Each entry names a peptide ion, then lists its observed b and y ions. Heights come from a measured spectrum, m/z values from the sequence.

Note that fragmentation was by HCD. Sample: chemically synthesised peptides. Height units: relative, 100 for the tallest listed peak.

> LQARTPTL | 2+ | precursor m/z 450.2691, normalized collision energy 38
> 132.1019 | 25 (y1)
> 233.1496 | 5 (y2)
> 242.1499 | 14 (b2)
> 285.6715 | 2 (b5^2+)
> 313.1870 | 2 (b3)
> 330.2024 | 19 (y3)
> 384.7218 | 10 (b7^2+)
> 431.2500 | 5 (y4)
> 469.2881 | 8 (b4)
> 570.3358 | 16 (b5)
> 587.3511 | 8 (y5)
> 658.3882 | 100 (y6)
> 768.4363 | 13 (b7)
> 786.4468 | 47 (y7)

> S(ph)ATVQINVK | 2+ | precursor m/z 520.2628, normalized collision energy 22
> 147.1128 | 18 (y1)
> 239.0428 | 17 (b2)
> 246.1812 | 8 (y2)
> 340.0904 | 30 (b3)
> 350.7213 | 3 (y6^2+)
> 360.2242 | 20 (y3)
> 401.2451 | 10 (y7^2+)
> 439.1588 | 7 (b4)
> 473.3082 | 36 (y4)
> 567.2174 | 3 (b5)
> 601.3668 | 100 (y5)
> 680.3015 | 2 (b6)
> 700.4352 | 76 (y6)
> 794.3444 | 1 (b7)
> 801.4828 | 40 (y7)
> 893.4128 | 3 (b8)

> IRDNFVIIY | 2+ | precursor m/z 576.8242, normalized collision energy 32
> 182.0812 | 19 (y1)
> 295.1652 | 19 (y2)
> 323.6690 | 3 (b5^2+)
> 373.2032 | 5 (b6^2+)
> 499.2623 | 3 (b4)
> 646.3307 | 30 (b5)
> 745.3992 | 66 (b6)
> 858.4832 | 100 (b7)
> 971.5673 | 15 (b8)

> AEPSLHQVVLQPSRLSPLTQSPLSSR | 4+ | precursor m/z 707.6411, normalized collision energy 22
> 201.0870 | 36 (b2)
> 280.1635 | 33 (y5^2+)
> 323.6796 | 15 (y6^2+)
> 387.7089 | 9 (y7^2+)
> 438.2327 | 9 (y8^2+)
> 481.2587 | 12 (b9^2+)
> 537.8007 | 18 (b10^2+)
> 559.3198 | 76 (y5)
> 601.8300 | 24 (b11^2+)
> 646.3519 | 48 (y6)
> 685.3846 | 18 (b19^3+)
> 757.0815 | 33 (b21^3+)
> 774.4105 | 18 (y7)
> 813.4521 | 70 (y15^2+)
> 862.4418 | 6 (b8)
> 871.9810 | 15 (b16^2+)
> 875.4581 | 9 (y8)
> 876.4924 | 100 (y24^3+)
> 877.4814 | 48 (y16^2+)
> 934.0234 | 21 (y17^2+)
> 961.5101 | 12 (b9)
> 977.0494 | 27 (b18^2+)
> 983.5576 | 6 (y18^2+)
> 1027.5732 | 12 (b19^2+)
> 1074.5942 | 9 (b10)
> 1091.6025 | 12 (b20^2+)
> 1135.1185 | 9 (b21^2+)
> 1202.6528 | 3 (b11)